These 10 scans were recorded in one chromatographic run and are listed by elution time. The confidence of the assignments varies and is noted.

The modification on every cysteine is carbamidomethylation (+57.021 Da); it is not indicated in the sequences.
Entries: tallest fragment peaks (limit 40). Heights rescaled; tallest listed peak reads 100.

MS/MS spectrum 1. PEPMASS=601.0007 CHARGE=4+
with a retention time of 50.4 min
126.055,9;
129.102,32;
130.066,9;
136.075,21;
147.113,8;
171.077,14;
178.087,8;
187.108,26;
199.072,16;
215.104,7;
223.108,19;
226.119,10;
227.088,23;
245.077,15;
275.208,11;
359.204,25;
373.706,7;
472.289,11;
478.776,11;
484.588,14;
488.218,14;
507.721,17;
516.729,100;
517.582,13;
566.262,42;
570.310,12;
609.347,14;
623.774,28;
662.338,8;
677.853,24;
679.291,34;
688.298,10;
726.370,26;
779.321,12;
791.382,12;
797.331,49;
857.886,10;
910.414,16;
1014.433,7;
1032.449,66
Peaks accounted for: 147.11 (y1 +K), 275.21 (y2 +K), 662.34 (y5 +EEE), 791.38 (y6 +E), 129.10 (y1-H2O), 488.22 (y8-H3PO4²⁺), 1032.45 (y9-H3PO4), 516.73 (y9-H3PO4²⁺), 566.26 (y10-H3PO4²⁺), 623.77 (y11-H3PO4²⁺), 688.30 (y12-H3PO4²⁺), 857.89 (y15-H3PO4²⁺), 199.07 (b2-H2O), 797.33 (b7-H2O), 910.41 (b8-H2O), 187.11 (int DV-CO), 215.10 (int DV), 245.08 (int ED)
Peptide call: ESEDKPEIEDVGS(+79.97)DEEEEKK (confident, 99%)
Mass error: -0.2 ppm | Protein's organism: Homo sapiens

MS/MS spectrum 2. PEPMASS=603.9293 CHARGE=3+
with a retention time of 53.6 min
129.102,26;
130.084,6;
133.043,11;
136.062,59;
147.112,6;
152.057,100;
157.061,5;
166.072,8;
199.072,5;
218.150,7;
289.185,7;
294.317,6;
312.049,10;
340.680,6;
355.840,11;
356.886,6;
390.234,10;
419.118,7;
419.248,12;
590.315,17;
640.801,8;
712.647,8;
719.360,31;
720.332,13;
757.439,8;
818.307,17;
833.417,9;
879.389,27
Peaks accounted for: 147.11 (y1 +K), 218.15 (y2 +A), 289.19 (y3 +A), 390.23 (y4 +T), 590.32 (y6 +EA), 719.36 (y7 +E), 879.39 (y8 +C), 818.31 (b8), 129.10 (y1-H2O), 720.33 (b8-H3PO4), 833.42 (b9-H3PO4), 133.04 (imm(C(cam)))
Peptide call: KYSAS(+79.97)SGGLCEEATAAK (unlikely, 35%); KYSASS(+79.97)GGLCEEATAAK (unlikely, 30%); KYS(+79.97)ASSGGLCEEATAAK (unlikely, 30%)
Protein's organism: Homo sapiens

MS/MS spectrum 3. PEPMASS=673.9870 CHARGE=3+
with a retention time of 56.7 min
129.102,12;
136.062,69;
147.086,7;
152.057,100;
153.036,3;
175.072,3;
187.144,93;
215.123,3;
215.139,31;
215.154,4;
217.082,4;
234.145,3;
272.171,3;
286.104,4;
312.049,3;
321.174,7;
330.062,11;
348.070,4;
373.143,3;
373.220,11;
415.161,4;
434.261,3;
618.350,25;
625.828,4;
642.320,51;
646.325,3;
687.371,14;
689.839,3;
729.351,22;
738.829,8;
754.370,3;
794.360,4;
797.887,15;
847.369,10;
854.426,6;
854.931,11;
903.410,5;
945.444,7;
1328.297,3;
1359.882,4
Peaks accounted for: 234.15 (y2 +SK), 321.17 (y3 +S), 434.26 (y4 +L), 618.35 (y6 +PS), 738.83 (y14²⁺), 903.41 (y17²⁺ +LSE), 215.14 (b2 +TL), 129.10 (y1-H2O), 687.37 (y7-H3PO4), 646.33 (y13-H3PO4²⁺), 689.84 (y14-H3PO4²⁺), 754.37 (y15-H3PO4²⁺), 797.89 (y16-H3PO4²⁺), 854.43 (y17-H3PO4²⁺), 187.14 (a2), 854.93 (y17-H3PO4²⁺+i)
Peptide call: TLLSESSSQSSKS(+79.97)PSLSSK (probable, 85%)
Mass error: -0.9 ppm | Protein's organism: Homo sapiens

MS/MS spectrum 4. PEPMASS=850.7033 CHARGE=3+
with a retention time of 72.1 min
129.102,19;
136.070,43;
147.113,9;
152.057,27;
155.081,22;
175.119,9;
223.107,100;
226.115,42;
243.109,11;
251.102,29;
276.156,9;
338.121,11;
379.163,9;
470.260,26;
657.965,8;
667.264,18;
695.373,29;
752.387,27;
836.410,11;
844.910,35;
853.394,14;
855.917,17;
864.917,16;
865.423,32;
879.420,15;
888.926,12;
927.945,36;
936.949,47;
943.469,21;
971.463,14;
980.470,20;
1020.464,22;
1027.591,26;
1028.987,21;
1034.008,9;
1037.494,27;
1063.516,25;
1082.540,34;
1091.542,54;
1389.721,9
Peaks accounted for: 147.11 (y1 +K), 276.16 (y2 +E), 853.39 (y7), 1063.52 (y9 +PL), 1389.72 (y12 +GIR), 695.37 (y12²⁺), 251.10 (b2 +SY), 379.16 (b3 +Q), 129.10 (y1-H2O), 844.91 (y15-H3PO4²⁺), 936.95 (y17-H3PO4²⁺), 980.47 (y18-H3PO4²⁺), 1020.46 (y18-H2O²⁺), 1037.49 (y19-H3PO4²⁺), 223.11 (a2)
Peptide call: SYQNSPSS(+79.97)DDGIRPLPEYSTEK (likely, 80%); SYQNSPS(+79.97)SDDGIRPLPEYSTEK (unlikely, 5%)
Protein's organism: Homo sapiens

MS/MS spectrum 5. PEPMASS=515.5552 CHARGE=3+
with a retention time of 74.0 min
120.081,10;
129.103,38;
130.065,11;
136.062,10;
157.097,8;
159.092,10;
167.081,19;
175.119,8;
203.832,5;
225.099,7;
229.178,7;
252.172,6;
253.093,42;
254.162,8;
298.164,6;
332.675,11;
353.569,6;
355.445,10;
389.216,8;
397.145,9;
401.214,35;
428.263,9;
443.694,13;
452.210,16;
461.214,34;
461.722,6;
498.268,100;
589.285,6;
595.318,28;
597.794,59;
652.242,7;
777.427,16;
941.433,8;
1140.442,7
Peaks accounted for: 175.12 (y1 +R), 401.21 (y3 +PE), 498.27 (y4 +P), 595.32 (y5 +P), 298.16 (y5²⁺), 253.09 (b2 +DH), 397.15 (b4 +GS), 332.68 (y6-H3PO4²⁺), 777.43 (y7-H3PO4), 389.22 (y7-H3PO4²⁺), 597.79 (y11-H3PO4²⁺), 652.24 (b6-H2O), 225.10 (a2), 159.09 (imm(W))
Peptide call: DHGSWSLS(+79.97)PPPER (confident, 99%)
Mass error: -1.2 ppm | Protein's organism: Homo sapiens

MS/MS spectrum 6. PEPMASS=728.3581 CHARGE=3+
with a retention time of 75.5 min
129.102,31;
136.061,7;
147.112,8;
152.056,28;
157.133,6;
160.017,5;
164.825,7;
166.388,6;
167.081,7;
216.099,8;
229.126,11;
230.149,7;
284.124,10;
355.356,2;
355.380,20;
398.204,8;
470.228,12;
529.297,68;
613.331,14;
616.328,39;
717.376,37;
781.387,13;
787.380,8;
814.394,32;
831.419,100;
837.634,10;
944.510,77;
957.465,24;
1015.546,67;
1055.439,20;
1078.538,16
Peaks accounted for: 147.11 (y1 +K), 529.30 (y5), 616.33 (y6 +S), 717.38 (y7 +T), 831.42 (y8 +N), 944.51 (y9 +I), 1015.55 (y10 +A), 230.15 (b2 +TK), 1055.44 (b9), 129.10 (y1-H2O), 814.39 (y8-NH3), 613.33 (b6-H3PO4), 957.47 (b9-H3PO4), 216.10 (int NT), 284.12 (int PDA)
Peptide call: TKS(+79.97)NSLSEQLAINTSPDAVK (possible, 40%); TKSNS(+79.97)LSEQLAINTSPDAVK (unlikely, 35%); TKSNSLS(+79.97)EQLAINTSPDAVK (unlikely, 20%)
Protein's organism: Homo sapiens

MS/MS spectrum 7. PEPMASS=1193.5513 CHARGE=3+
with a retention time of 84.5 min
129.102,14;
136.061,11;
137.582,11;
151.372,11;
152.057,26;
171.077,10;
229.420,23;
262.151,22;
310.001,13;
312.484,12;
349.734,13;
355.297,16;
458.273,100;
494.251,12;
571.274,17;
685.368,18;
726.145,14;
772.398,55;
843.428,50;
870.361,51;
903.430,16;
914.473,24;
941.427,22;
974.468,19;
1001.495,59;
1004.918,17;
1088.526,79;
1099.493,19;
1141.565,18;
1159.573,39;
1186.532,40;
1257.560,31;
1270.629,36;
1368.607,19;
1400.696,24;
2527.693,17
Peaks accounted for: 262.15 (y2 +SR), 458.27 (y4 +PV), 870.36 (y8), 941.43 (y9 +A), 1099.49 (y11 +SA), 1186.53 (y12 +S), 1257.56 (y13 +A), 685.37 (y7-H3PO4), 772.40 (y8-H3PO4), 843.43 (y9-H3PO4), 914.47 (y10-H3PO4), 1001.50 (y11-H3PO4), 1088.53 (y12-H3PO4), 1159.57 (y13-H3PO4), 1368.61 (y14-NH3), 1400.70 (y15-H3PO4), 903.43 (b8-H2O), 974.47 (b9-H2O), 1270.63 (b27-H3PO4²⁺), 571.27 (int PVTASD)
Peptide call: INKTS(+79.97)PVTASDPAGPSYAAATLQASSAASSAS(+79.97)PVSR (possible, 45%); INKTSPVTAS(+79.97)DPAGPSYAAATLQASSAASSAS(+79.97)PVSR (unlikely, 10%); INKTS(+79.97)PVTASDPAGPSYAAATLQASSAASS(+79.97)ASPVSR (unlikely, 10%); INKT(+79.97)SPVTASDPAGPSYAAATLQASSAASSAS(+79.97)PVSR (unlikely, 5%)

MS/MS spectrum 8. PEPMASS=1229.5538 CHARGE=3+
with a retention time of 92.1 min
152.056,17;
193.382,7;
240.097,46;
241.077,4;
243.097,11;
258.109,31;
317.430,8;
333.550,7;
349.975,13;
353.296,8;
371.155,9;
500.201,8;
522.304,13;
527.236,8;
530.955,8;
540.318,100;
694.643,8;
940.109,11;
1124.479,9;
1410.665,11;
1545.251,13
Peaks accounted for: 540.32 (y5), 243.10 (b2 +(+42.01)-AE), 371.16 (b3 +Q), 500.20 (b4 +E), 1410.67 (y25-H3PO4²⁺), 1545.25 (y28-H3PO4²⁺), 240.10 (int EQ-H2O), 258.11 (int EQ)
Peptide call: (+42.01)-AEQEPTAEQLAQIAAENEEDEHS(+79.97)VNYKPPAQK (possible, 40%); (+42.01)-AEQEPT(+79.97)AEQLAQIAAENEEDEHSVNYKPPAQK (unlikely, 15%)

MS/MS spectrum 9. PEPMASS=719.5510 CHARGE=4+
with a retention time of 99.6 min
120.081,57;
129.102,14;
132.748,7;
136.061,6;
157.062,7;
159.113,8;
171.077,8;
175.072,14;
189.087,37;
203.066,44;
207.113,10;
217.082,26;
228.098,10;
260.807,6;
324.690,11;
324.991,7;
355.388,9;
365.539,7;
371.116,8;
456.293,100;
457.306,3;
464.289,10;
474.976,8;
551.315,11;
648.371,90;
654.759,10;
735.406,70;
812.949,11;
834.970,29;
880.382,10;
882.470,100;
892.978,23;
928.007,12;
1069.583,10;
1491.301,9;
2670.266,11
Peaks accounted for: 159.11 (y3²⁺ +GLK), 464.29 (y4 +F), 551.32 (y5 +S), 648.37 (y6 +P), 324.69 (y6²⁺), 735.41 (y7 +S), 882.47 (y8 +F), 217.08 (b2 +SE), 880.38 (b8), 129.10 (y1-H2O), 189.09 (a2), 175.07 (int DS-CO), 203.07 (int DS), 120.08 (imm(F))
Peptide call: SEDDSAKFDS(+79.97)NEEDSASVFSPSFGLK (unlikely, 25%); SEDDSAKFDSNEEDS(+79.97)ASVFSPSFGLK (unlikely, 25%); SEDDSAKFDSNEEDSAS(+79.97)VFSPSFGLK (unlikely, 20%); SEDDS(+79.97)AKFDSNEEDSASVFSPSFGLK (unlikely, 20%)
Protein's organism: Homo sapiens

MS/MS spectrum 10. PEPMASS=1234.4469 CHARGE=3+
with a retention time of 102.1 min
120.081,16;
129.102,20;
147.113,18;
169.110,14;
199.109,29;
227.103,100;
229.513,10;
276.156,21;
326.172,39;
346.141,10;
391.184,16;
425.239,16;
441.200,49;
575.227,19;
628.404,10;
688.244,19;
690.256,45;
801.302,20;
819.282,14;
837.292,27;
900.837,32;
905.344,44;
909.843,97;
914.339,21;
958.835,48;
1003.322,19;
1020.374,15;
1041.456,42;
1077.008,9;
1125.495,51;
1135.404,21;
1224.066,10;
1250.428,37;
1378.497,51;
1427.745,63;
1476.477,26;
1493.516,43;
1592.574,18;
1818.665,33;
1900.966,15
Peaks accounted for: 147.11 (y1 +K), 276.16 (y2 +E), 391.18 (y3 +D), 1003.32 (y8), 1476.48 (y13), 958.84 (y17²⁺), 129.10 (y1-H2O), 575.23 (y5-H3PO4), 690.26 (y6-H3PO4), 905.34 (y8-H3PO4), 1020.37 (y9-H3PO4), 1135.40 (y10-H3PO4), 1250.43 (y11-H3PO4), 1378.50 (y13-H3PO4), 1493.52 (y14-H3PO4), 1592.57 (y15-H3PO4), 909.84 (y17-H3PO4²⁺), 346.14 (b3-H2O), 837.29 (b7-NH3), 199.11 (int PE-CO), 227.10 (int PE), 326.17 (int DLP), 425.24 (int VDLP), 441.20 (int PEVD), 120.08 (imm(F))
Peptide call: FSEMMNNMGGDEDVDLPEVDGADDDSQDS(+79.97)DDEK (probable, 90%)
Mass error: +0.4 ppm | Protein's organism: Homo sapiens

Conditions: The material is from Homo sapiens. The study asks how bone marrow adipocytes change the signalling of acute lymphoblastic leukaemia cells. Nalm-6 cells were co-cultured with 3T3-L1 adipocytes or pre-adipocytes for 24 or 72 h, then profiled by label-free phosphoproteomics. There were two biological replicates per condition, each injected twice. Cleavage enzyme: trypsin. MS/MS acquired on Q Exactive.